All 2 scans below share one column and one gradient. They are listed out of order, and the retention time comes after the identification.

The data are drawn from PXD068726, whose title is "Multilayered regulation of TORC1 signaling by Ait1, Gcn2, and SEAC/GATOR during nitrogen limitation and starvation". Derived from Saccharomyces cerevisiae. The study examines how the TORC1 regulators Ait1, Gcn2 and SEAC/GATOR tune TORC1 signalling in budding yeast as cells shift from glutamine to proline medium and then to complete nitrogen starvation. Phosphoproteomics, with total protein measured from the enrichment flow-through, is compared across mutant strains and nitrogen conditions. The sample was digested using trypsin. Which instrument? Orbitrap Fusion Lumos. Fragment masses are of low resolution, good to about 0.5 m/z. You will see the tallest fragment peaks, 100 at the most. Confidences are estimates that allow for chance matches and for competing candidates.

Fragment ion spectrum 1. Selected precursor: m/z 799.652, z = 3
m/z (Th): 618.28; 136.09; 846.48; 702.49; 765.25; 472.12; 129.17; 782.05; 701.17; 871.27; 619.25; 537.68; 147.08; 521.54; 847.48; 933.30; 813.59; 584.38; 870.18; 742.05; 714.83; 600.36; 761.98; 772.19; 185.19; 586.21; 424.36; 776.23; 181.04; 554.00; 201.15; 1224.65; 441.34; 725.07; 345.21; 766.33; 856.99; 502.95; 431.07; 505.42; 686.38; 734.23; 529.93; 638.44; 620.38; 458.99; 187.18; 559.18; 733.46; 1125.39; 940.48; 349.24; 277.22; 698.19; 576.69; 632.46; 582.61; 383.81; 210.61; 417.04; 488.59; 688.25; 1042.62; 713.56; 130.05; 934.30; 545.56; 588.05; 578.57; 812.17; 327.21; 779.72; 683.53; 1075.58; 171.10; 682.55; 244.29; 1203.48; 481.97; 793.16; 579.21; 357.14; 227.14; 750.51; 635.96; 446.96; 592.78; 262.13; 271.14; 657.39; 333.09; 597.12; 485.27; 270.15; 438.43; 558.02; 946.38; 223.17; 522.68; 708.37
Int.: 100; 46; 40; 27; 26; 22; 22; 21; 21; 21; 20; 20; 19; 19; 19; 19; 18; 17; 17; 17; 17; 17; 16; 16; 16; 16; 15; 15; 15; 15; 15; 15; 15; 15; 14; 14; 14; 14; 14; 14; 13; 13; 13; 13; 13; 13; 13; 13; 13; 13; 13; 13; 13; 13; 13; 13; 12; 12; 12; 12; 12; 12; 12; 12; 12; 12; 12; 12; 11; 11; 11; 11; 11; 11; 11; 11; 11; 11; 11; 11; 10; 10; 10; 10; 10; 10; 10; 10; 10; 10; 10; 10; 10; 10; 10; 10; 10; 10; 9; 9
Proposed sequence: RNS[Phospho]MDDASTDQYSLDPGDSDK (firm, 98%)
Peak annotations: 618.28 (y6) | 136.09 (immonium Y) | 846.48 (y8) | 129.17 (a1 or y1-H2O) | 701.17 (b6-H3PO4) | 619.25 (y6 13C) | 147.08 (y1) | 847.48 (y8 13C) | 933.30 (y9) | 870.18 (b7) | 586.21 (b5-H3PO4) | 776.23 (b13^2) | 1224.65 (y11) | 349.24 (y3) | 934.30 (y9 13C) | 1203.48 (b11-H3PO4) | 262.13 (y2) | 271.14 (b2)
RT (min): 84.2

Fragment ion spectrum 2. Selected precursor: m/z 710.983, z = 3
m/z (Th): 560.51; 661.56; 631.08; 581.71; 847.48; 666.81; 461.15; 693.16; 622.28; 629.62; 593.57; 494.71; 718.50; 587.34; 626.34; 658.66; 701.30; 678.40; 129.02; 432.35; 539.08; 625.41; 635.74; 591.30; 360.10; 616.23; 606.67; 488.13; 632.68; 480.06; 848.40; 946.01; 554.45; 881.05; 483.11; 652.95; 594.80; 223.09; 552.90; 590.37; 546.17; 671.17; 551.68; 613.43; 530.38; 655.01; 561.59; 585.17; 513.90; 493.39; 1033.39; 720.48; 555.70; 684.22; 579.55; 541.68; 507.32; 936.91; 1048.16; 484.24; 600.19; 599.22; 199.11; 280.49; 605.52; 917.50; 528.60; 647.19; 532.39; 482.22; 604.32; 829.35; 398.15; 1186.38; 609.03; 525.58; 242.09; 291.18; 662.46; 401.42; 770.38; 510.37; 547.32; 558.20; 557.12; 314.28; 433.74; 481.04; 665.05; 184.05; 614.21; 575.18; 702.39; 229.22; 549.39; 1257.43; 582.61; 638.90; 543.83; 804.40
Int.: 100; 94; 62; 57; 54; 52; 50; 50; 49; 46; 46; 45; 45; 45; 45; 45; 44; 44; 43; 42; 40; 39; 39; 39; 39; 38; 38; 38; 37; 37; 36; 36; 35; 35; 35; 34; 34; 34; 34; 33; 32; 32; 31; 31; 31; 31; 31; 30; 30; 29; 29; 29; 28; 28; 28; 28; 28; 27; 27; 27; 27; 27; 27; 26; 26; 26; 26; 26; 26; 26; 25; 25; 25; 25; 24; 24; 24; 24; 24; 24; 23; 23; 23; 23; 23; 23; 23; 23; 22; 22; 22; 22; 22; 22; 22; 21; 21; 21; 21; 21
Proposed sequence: AAMEREQS[Phospho]DGEESAVASRK (firm, 99%)
Peak annotations: 560.51 (y5) | 847.48 (y8) | 461.15 (y4) | 718.50 (y7) | 658.66 (y12^2 or b12-H3PO4^2) | 678.40 (parent-H3PO4^3) | 848.40 (y8 13C) | 561.59 (y5 13C) | 1033.39 (y10) | 482.22 (y13^3) | 575.18 (y11^2)
RT (min): 51.7